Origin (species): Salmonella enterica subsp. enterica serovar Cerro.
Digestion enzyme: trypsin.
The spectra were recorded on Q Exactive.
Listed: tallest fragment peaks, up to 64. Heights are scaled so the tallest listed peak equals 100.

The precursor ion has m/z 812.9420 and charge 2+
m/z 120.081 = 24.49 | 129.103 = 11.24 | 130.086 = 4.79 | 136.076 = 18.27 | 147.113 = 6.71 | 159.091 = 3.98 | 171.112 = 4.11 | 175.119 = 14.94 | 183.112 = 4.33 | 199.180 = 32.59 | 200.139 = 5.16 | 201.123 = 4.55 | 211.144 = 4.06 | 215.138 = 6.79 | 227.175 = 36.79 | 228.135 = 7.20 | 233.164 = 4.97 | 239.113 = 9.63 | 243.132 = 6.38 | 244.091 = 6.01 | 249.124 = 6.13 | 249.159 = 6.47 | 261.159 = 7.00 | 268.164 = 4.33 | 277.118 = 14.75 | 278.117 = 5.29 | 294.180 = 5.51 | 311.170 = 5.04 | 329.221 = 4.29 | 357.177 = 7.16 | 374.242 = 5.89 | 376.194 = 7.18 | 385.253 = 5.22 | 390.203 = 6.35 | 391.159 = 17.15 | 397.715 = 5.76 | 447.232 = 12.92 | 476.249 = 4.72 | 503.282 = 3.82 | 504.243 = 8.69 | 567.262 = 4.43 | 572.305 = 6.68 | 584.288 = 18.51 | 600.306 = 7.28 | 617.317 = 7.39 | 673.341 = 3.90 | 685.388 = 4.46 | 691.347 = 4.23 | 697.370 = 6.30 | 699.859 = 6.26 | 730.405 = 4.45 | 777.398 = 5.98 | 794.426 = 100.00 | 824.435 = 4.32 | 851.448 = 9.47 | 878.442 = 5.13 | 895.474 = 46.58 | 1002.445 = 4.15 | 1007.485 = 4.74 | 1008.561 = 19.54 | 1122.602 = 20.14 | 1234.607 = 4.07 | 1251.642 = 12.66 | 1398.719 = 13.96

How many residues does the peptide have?
Residue count: 14.

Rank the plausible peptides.
1. ILFENLTPLHANSR (99%)

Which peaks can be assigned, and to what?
{"imm(F)": 120.081, "y1": 175.119, "a2": 199.180, "NL-CO internal": 200.139, "PL internal": 211.144, "LT internal": 215.138, "b2": 227.175, "NL internal": 228.135, "LF-CO internal": 233.164, "EN internal": 244.091, "FE-CO internal": 249.124, "LF internal": 261.159, "FE internal": 277.118, "ENL internal": 357.177, "b3": 374.242, "y3": 376.194, "LFE internal": 390.203, "FEN internal": 391.159, "y7²⁺": 397.715, "y4": 447.232, "b4": 503.282, "LFEN internal": 504.243, "y5-NH3": 567.262, "y5": 584.288, "b5-NH3": 600.306, "y11-H2O²⁺": 617.317, "y12-NH3²⁺": 691.347, "y6": 697.370, "y12²⁺": 699.859, "b6": 730.405, "y7-NH3": 777.398, "y7": 794.426, "y8-NH3": 878.442, "y8": 895.474, "y9": 1008.561, "y10": 1122.602, "y11-NH3": 1234.607, "y11": 1251.642, "y12": 1398.719}

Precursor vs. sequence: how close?
m/z (calc) = 812.9439; error = -2.4 ppm.